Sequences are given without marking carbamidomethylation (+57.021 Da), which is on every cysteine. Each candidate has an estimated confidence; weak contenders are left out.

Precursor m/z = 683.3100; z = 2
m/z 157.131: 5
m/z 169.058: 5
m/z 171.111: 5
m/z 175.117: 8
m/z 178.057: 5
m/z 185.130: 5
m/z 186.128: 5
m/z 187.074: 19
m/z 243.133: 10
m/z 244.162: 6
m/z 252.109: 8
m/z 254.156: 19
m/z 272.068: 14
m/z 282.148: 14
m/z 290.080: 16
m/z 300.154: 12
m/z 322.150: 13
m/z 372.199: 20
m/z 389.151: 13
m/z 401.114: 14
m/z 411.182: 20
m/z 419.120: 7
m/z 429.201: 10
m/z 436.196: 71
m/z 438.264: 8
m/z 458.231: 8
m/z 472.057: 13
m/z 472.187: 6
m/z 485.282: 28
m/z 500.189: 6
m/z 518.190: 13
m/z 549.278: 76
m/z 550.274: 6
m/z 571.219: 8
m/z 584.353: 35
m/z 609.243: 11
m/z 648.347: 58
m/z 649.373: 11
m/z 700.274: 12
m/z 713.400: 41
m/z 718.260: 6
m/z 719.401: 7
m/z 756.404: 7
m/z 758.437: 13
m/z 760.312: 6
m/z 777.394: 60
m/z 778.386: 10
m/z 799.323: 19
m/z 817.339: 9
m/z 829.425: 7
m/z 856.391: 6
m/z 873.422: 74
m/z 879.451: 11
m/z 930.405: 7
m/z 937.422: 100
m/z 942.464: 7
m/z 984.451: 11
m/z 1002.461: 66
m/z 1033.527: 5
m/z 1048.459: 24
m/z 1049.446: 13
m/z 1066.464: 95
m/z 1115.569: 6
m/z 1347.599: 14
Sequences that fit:
* EGIECEVINM(+15.99)R	0.99
Formula: C54H92N16O21S2; Monoisotopic mass: 1364.6064 Da; Precursor mass error: -0.7 ppm; Intensity explained: 77%; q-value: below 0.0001; Protein match: Pyruvate dehydrogenase E1 component subunit beta (PDHB, A0A8D1B2N4); Location: 260-270; Protein's organism: Sus scrofa; Measured neutral mass: 1364.605 Da; Residues whose order the peaks leave open: E1-G2
Fragment matches: b2-H2O = 169.058, GI internal = 171.111, y1 = 175.117, b2 = 187.074, IE internal = 243.133, EC-H2O internal = 272.068, b3-H2O = 282.148, EC internal = 290.080, b3 = 300.154, y2 = 322.150, y3-CH4SO = 372.199, CEV internal = 389.151, ECE-H2O internal = 401.114, b4-H2O = 411.182, ECE internal = 419.120, b4 = 429.201, y3 = 436.196, y4-CH4SO = 485.282, ECEV internal = 518.190, y4 = 549.278, b5-H2O = 571.219, y5-CH4SO = 584.353, y5 = 648.347, b6-H2O = 700.274, b6 = 718.260, y6 = 777.394, b7-H2O = 799.323, b7 = 817.339, y7-CH4SO = 873.422, y7 = 937.422, y8-CH4SO = 1002.461, y8-H2O = 1048.459, y8-NH3 = 1049.446, y8 = 1066.464

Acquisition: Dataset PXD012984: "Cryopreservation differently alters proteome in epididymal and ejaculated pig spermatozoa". Sample: Sus scrofa domesticus. Sperm pellets extracted in urea/thiourea/CHAPS buffer, cleaned by 1D SDS-PAGE, in-gel trypsin digestion; nanoLC C18 180 min gradient on TripleTOF 5600, data-dependent acquisition for the spectral library and SWATH for quantification. Sample conditions: material: spermatozoa. The proteins had been digested by trypsin. MS/MS acquired on TripleTOF 5600.